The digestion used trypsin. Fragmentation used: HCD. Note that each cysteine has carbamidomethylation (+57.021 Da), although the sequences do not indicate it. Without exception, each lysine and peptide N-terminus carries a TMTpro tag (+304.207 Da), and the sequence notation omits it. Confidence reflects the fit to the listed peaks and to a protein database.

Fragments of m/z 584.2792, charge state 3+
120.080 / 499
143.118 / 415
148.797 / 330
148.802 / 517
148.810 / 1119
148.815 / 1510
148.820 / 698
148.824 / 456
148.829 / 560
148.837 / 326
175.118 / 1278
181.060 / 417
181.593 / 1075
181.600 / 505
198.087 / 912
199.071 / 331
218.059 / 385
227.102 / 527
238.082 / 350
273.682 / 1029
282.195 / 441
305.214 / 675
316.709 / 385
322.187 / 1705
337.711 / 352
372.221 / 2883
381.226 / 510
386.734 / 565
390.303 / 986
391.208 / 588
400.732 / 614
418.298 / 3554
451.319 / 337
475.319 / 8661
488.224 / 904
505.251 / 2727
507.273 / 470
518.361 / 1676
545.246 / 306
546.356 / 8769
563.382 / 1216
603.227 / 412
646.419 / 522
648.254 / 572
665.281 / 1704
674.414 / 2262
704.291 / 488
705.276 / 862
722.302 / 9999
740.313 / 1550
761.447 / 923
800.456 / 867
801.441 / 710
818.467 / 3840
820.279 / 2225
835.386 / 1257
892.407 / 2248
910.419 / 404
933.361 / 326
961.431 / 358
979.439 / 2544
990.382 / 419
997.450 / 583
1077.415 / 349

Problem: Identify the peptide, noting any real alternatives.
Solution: IGAQSGLGCNS[+79.9663]FR - 99%

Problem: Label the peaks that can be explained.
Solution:
- immonium F, 120.080
- y1, 175.118
- int(GC), 218.059
- cleaved tag, 305.214
- y2, 322.187
- a1, 390.303
- y3-H3PO4, 391.208
- b1, 418.298
- b2, 475.319
- y4-H3PO4, 505.251
- a3, 518.361
- b3, 546.356
- y4, 603.227
- a4, 646.419
- y5-H3PO4, 665.281
- b4, 674.414
- y6-H3PO4, 722.302
- b5, 761.447
- b6-H2O, 800.456
- b6-NH3, 801.441
- b6, 818.467
- y6, 820.279
- y7-H3PO4, 835.386
- y8-H3PO4, 892.407
- y7, 933.361
- y9-H3PO4, 979.439
- y8, 990.382
- y9, 1077.415

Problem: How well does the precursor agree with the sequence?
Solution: m/z (calc) = 584.2804; error = -2.1 ppm.

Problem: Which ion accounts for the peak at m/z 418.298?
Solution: For m/z 418.298, the assignment is b1: the first residue (I), charge 1+.